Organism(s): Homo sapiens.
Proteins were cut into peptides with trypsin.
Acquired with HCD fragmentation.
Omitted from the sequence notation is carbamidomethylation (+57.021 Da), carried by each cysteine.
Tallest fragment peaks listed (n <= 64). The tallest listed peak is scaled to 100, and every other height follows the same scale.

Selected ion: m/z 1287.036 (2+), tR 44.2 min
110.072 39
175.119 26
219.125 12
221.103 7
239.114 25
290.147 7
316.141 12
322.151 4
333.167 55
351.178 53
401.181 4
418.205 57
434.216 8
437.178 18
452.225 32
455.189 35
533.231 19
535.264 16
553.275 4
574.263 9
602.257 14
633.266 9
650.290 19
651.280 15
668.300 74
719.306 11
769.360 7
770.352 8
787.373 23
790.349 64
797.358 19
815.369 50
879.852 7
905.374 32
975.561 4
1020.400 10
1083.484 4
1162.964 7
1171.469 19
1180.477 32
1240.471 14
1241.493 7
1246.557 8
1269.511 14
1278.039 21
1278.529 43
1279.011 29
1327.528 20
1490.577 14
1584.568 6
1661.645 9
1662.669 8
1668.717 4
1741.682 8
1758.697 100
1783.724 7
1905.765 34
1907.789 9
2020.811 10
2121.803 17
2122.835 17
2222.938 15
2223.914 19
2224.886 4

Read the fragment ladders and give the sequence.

At charge 2+, a precursor m/z of 1287.036 gives a neutral mass of 2572.057 Da.

Take water plus a proton (19.018) as the start and read the y series from the C-terminus:
y1 175.119: +156.101 = R
y2 290.147: +115.028 = D
y3 418.205: +128.058 = Q
y4 533.231: +115.026 = D
y5 719.306: +186.075 = W
y6 790.349: +71.043 = A
y7 905.374: +115.025 = D
y8 1020.400: +115.026 = D
y 1327.528: +307.128 = residues not identified by this step
y 1490.577: +163.049 = Y
y 1661.645: +171.068 = a gap consistent with G + N
y 1758.697: +97.052 = P
y 1905.765: +147.068 = F
y 2020.811: +115.046 = D
Last y ion to whole peptide (MH+): 552.25 = residues not identified by this step

Reading the b ions from the N-terminus, with a proton (1.007) as the start:
b 351.178: +350.171 = residues not identified by this step
b 452.225: +101.047 = T
b 553.275: +101.050 = T
b 668.300: +115.025 = D
b 815.369: +147.069 = F
b 1083.484: +268.115 = a gap consistent with H + M
b 1246.557: +163.073 = Y
b 1783.724: +537.167 = residues not identified by this step

Combined: [350.171]TTDFP[171.068]Y[307.128]DDAWDQDR. These steps give only the mass of each gap.

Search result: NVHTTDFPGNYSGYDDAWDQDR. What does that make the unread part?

NVH accounts for the 350.171 gap (calc. 350.170).
GN accounts for the 171.068 gap (calc. 171.064).
SGY accounts for the 307.128 gap (calc. 307.117).
Calculated mass 2572.053 Da; observed 2572.057 Da.

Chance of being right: 99%
What each peak is: 110.072 is imm H | 175.119 is y1 | 221.103 is internal-HT-H2O | 239.114 is internal-HT | 290.147 is y2 | 333.167 is b3-H2O | 351.178 is b3 | 401.181 is y3-NH3 | 418.205 is y3 | 434.216 is b4-H2O | 452.225 is b4 | 455.189 is internal-HTTD | 533.231 is y4 | 535.264 is b5-H2O | 553.275 is b5 | 650.290 is b6-H2O | 651.280 is b6-NH3 | 668.300 is b6 | 719.306 is y5 | 787.373 is a7 | 790.349 is y6 | 797.358 is b7-H2O | 815.369 is b7 | 879.852 is y15^2 | 905.374 is y7 | 1020.400 is y8 | 1083.484 is b10 | 1171.469 is y20-H2O^2 | 1180.477 is y20^2 | 1246.557 is b11 | 1278.039 is prec-H2O^2 | 1278.529 is prec-NH3^2 | 1327.528 is y11 | 1490.577 is y12 | 1661.645 is y14 | 1741.682 is y15-NH3 | 1758.697 is y15 | 1783.724 is b16 | 1905.765 is y16 | 2020.811 is y17